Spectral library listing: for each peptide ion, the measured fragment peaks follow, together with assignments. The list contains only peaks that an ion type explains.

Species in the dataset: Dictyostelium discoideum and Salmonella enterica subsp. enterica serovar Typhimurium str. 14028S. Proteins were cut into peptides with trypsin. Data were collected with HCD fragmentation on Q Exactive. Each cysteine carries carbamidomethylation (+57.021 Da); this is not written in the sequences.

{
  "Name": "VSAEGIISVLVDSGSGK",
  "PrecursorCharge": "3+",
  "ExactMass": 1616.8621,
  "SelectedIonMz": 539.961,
  "ions": [[129.102, 16, "y1-H2O"], [147.111, 9, "y1"], [159.112, 27, "a2"], [169.096, 9, "b2-H2O"], [187.107, 22, "b2"], [204.133, 16, "y2"], [240.133, 7, "b3-H2O"], [291.165, 10, "y3"], [348.186, 20, "y4"], [435.217, 55, "y5"], [550.245, 81, "y6"], [557.288, 27, "b6"], [649.311, 100, "y7"], [739.388, 20, "b8-H2O"], [762.392, 64, "y8"], [948.491, 21, "y10"]]
}
Confidence in the match: 99%

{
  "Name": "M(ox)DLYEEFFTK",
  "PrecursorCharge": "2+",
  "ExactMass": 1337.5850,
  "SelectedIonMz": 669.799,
  "ions": [[120.081, 51, "imm. F"], [129.102, 19, "y1-H2O"], [130.086, 23, "y1-NH3"], [136.075, 42, "imm. Y"], [147.112, 42, "y1"], [199.070, 12, "b2-CH4SO"], [248.160, 19, "y2"], [263.068, 100, "b2"], [293.113, 16, "int YE"], [312.154, 22, "b3-CH4SO"], [348.159, 10, "a3"], [376.150, 69, "b3"], [395.225, 48, "y3"], [422.150, 11, "int YEE"], [542.293, 42, "y4"], [800.374, 62, "y6"], [963.432, 62, "y7"], [1076.522, 19, "y8"]]
}
Confidence in the match: 99%

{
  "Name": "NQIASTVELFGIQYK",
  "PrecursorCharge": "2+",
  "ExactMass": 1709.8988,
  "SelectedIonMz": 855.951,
  "ions": [[120.081, 26, "imm. F"], [129.102, 7, "y1-H2O"], [136.075, 8, "imm. Y"], [147.112, 8, "y1"], [226.081, 32, "b2-NH3"], [243.107, 100, "b2"], [299.169, 5, "int GIQ"], [310.175, 11, "y2"], [338.180, 5, "b3-H2O"], [339.162, 9, "b3-NH3"], [356.191, 38, "b3"], [420.223, 9, "y3-H2O"], [421.205, 6, "y3-NH3"], [438.233, 11, "y3"], [551.313, 7, "y4"], [608.338, 21, "y5"], [755.404, 16, "y6"], [868.488, 12, "y7"], [997.533, 18, "y8"], [1096.599, 14, "y9"], [1284.675, 20, "y11"], [1355.714, 26, "y12"], [1468.793, 11, "y13"]]
}
Confidence in the match: 90%